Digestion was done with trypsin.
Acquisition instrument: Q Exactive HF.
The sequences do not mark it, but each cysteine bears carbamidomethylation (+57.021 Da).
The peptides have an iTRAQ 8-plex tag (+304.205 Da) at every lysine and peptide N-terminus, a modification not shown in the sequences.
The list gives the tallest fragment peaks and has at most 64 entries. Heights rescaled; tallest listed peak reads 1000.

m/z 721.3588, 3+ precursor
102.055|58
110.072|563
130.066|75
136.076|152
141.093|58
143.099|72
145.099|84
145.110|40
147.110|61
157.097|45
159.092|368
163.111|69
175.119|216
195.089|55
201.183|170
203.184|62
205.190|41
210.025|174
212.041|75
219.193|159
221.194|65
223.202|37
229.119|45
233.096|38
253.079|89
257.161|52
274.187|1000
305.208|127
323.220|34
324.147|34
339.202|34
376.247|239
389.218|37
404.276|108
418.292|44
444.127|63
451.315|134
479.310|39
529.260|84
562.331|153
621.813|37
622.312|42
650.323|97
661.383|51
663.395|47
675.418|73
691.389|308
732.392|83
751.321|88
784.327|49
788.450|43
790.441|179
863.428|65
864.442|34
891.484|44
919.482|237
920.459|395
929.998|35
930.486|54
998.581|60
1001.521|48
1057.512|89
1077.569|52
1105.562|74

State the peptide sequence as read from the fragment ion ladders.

Neutral precursor mass: 2161.055 Da, from m/z 721.3588 at charge 3+.

With water plus a proton (19.018) as the starting point, the y ladder from the C-terminus reads:
y1 175.119: +156.101 = R
y2 274.187: +99.068 = V
y3 389.218: +115.031 = D
y? 732.392: +343.174 = an open gap
y? 863.428: +131.036 = M
y? 920.459: +57.031 = G
y? 1057.512: +137.053 = H
MH+ minus the last y ion: 1104.55 = an open gap

Beginning at a proton (1.007), read the b ions from the N-terminus:
b1 376.247: +375.240 = A with the terminal +304.21
b2 562.331: +186.084 = W
b3 675.418: +113.087 = L/I
b4 790.441: +115.023 = D
b5 919.482: +129.041 = E
b6 1105.562: +186.080 = W

Result: AWLDEWHGM[343.174 Da]DVR, incomplete where a mass is shown. Mass does not tell L from I, so L stands for either.

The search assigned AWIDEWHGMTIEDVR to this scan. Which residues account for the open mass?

TIE accounts for the 343.174 gap (calc. 343.174).
Total: 2161.057 Da calculated, 2161.055 Da from the precursor.

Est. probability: 99%
Annotation: 274.187 -> y2; 110.072 -> H immonium; 920.459 -> y8; 159.092 -> W immonium; 376.247 -> b1; 919.482 -> b5; 175.119 -> y1; 790.441 -> b4; 562.331 -> b2; 650.323 -> b8++; 1057.512 -> y9; 529.260 -> y9++; 732.392 -> y6; 1105.562 -> b6; 675.418 -> b3; 863.428 -> y7; 102.055 -> E immonium; 195.089 -> int. HG; 1077.569 -> a6; 257.161 -> y2-NH3; 229.119 -> int. ID; 891.484 -> a5; 622.312 -> b7++ M+1; 233.096 -> int. MT; 389.218 -> y3; 621.813 -> b7++; 324.147 -> int. WH